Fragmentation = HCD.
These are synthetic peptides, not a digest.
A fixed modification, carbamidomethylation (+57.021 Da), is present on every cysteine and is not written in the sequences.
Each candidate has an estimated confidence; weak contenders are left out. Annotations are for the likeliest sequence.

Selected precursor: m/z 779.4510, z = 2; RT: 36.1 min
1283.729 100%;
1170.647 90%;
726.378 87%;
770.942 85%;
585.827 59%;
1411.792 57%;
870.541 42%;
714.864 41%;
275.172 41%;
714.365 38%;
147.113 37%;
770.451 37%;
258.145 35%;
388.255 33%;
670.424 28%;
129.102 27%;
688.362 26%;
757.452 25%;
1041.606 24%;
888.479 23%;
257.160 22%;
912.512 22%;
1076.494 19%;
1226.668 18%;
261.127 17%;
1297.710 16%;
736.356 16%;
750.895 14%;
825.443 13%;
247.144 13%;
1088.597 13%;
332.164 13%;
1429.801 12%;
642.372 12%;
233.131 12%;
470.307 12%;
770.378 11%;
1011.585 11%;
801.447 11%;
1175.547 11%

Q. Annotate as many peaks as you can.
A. 147.113 = y1, 275.172 = y2, 388.255 = y3, 688.362 = y6, 801.447 = y7, 888.479 = y8, 1088.597 = y10, 470.307 = b4, 670.424 = b6, 757.452 = b7, 870.541 = b8, 1041.606 = b10, 1170.647 = b11, 585.827 = b11²⁺, 1283.729 = b12, 642.372 = b12²⁺, 1411.792 = b13, 129.102 = y1-H2O, 257.160 = y2-H2O, 258.145 = y2-NH3, 770.451 = parent-H2O²⁺, 770.942 = parent-NH3²⁺

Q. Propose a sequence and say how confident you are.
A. SLIRTVSLGNELQK (99%)

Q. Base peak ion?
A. What appears at m/z 1283.729 is b12, namely the first 12 residues (SLIRTVSLGNEL), charge 1+.

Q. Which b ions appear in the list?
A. b4, b6, b7, b8, b10, b11, b12 and b13.

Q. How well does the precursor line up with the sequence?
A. Calculated m/z: 779.4516; error: -0.7 ppm.